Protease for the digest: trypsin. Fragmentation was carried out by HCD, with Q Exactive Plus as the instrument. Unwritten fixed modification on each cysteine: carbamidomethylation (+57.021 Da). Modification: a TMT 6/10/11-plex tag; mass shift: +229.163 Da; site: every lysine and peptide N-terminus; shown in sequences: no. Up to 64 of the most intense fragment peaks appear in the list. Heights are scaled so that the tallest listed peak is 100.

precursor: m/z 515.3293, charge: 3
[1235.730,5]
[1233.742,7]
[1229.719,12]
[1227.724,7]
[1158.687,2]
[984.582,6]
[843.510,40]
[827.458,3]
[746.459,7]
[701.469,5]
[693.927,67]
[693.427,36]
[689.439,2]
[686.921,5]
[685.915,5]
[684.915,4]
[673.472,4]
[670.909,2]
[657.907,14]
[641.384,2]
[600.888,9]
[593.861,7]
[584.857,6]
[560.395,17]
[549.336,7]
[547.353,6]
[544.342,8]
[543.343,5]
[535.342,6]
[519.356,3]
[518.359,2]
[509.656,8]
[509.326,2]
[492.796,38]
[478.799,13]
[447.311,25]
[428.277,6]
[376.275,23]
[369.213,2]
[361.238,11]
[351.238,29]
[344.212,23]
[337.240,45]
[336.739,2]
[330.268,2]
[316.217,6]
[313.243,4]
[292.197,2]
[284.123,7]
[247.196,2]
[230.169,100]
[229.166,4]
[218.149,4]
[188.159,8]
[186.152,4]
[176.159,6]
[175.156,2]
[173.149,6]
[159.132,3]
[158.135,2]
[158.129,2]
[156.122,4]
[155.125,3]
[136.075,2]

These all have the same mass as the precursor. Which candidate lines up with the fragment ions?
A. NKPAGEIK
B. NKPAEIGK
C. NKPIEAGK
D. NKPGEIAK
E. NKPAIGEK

Option D.

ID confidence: 99%
Fragment annotation: 376.275 y1 | 447.311 y2 | 560.395 y3 | 689.439 y4 | 746.459 y5 | 843.510 y6 | 600.888 y7²⁺ | 344.212 b1 | 701.469 b2 | 351.238 b2²⁺ | 428.277 b4²⁺ | 984.582 b5 | 492.796 b5²⁺ | 549.336 b6²⁺ | 584.857 b7²⁺ | 316.217 a1 | 673.472 a2 | 509.326 precursor-H2O³⁺ | 509.656 precursor-NH3³⁺ | 284.123 internal PGE | 641.384 internal KPGE | 230.169 tag ion